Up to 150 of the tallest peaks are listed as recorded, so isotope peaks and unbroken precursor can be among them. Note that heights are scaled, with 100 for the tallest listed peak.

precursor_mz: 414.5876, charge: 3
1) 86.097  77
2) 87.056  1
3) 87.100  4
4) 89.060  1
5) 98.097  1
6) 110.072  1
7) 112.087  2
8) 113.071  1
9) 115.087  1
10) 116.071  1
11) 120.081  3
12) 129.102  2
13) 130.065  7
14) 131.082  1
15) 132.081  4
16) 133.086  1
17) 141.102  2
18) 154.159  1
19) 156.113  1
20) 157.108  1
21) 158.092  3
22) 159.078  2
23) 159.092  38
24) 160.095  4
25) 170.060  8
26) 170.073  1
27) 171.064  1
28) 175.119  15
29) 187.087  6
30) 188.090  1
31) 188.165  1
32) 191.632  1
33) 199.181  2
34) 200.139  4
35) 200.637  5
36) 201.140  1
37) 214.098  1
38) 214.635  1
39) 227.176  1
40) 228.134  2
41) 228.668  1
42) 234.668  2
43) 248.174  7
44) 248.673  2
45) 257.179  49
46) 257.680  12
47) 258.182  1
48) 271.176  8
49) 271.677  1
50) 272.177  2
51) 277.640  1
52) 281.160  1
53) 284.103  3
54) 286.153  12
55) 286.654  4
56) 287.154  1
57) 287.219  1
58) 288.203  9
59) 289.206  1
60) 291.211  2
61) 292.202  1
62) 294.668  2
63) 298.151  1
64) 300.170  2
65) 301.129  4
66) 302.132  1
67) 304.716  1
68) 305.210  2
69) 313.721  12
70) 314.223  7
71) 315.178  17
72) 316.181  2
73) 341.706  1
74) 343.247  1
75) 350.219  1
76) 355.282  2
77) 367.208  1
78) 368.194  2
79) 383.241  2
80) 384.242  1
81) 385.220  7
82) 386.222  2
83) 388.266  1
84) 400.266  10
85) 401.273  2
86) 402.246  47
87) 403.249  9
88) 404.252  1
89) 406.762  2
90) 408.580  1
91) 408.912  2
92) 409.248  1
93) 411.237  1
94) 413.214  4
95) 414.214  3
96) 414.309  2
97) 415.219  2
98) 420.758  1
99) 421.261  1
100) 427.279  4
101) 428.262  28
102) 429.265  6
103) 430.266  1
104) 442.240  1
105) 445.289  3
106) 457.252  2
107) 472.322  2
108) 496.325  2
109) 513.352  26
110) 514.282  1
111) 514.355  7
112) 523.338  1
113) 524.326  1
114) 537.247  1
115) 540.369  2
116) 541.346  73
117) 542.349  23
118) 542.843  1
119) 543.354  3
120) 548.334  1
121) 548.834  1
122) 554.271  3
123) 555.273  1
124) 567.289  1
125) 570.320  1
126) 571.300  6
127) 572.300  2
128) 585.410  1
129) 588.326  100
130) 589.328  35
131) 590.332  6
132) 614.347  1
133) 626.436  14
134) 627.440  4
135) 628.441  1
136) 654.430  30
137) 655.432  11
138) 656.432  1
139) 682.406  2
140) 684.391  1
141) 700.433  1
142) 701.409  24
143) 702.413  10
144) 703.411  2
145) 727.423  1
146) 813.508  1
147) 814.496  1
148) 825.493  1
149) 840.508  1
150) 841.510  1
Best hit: GTRIIIWNLR
Confidence: near certain, 99%
Elemental formula: C57H96N18O13
Intensity explained: 78%
Backbone bonds with an ion: 8 of 9
Protein match: MORC family CW-type zinc finger protein 3 (MORC3, Q14149)
Location: 193-202
Precursor neutral mass: 1240.741 Da
Residues whose order the peaks leave open: G1-T2
Fragment matches: y4 = 588.326 | immonium L/I = 86.097 | b5 = 541.346 | y3 = 402.246 | immonium W = 159.092 | y4+i = 589.328 | b6 = 654.430 | b4 = 428.262 | a5 = 513.352 | y5 = 701.409 | b5+i = 542.349 | b3 = 315.178 | y1 = 175.119 | a6 = 626.436 | y4-NH3^2 = 286.153 | b6+i = 655.432 | a4 = 400.266 | y5+i = 702.413 | y2 = 288.203 | y3+i = 403.249 | b5^2 = 271.176 | a5+i = 514.355 | y3-NH3 = 385.220 | y4-NH3 = 571.300 | b4+i = 429.265 | y4+2i = 590.332 | a6+i = 627.440 | y4-NH3^2+i = 286.654 | immonium W+i = 160.095 | int WN = 301.129 | immonium L/I+i = 87.100 | int NL-CO = 200.139 | b5+2i = 543.354 | int IWN = 414.214 | b3^2 = 158.092 | b3+i = 316.181 | y4-NH3+i = 572.300 | int IW-CO = 272.177 | y4^2 = 294.668 | immonium R-NH3 = 112.087 | int II-CO = 199.181 | p-NH3^3 = 408.912 | y5+2i = 703.411 | a4+i = 401.273 | int NL = 228.134 | y3-NH3+i = 386.222 | int IW = 300.170 | b2 = 159.078 | int IWN+i = 415.219 | b6+2i = 656.432 | b4-NH3 = 411.237 | b3-NH3 = 298.151 | b7^2 = 420.758 | a6+2i = 628.441 | b4+2i = 430.266 | a2 = 131.082 | y4-NH3^2+2i = 287.154 | b7 = 840.508 | y1-H2O = 157.108 | b4^2 = 214.635 | p-NH3^3+i = 409.248 | y2+i = 289.206 | int WN+i = 302.132 | y6 = 814.496 | immonium N = 87.056 | int II = 227.176 | b7+i = 841.510 | y4-H2O = 570.320 | y3+2i = 404.252 | b5^2+i = 271.677 | b7^2+i = 421.261 | b5-H2O = 523.338 | p-H2O^3 = 408.580

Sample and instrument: Taxonomy: Homo sapiens. Recorded for this sample: strain: U2OS; treatment: untreated; time: 0 h; extract: His10-SUMO-2 conjugate purification (denaturing). The peptides result from digestion with trypsin. Fragmented by HCD.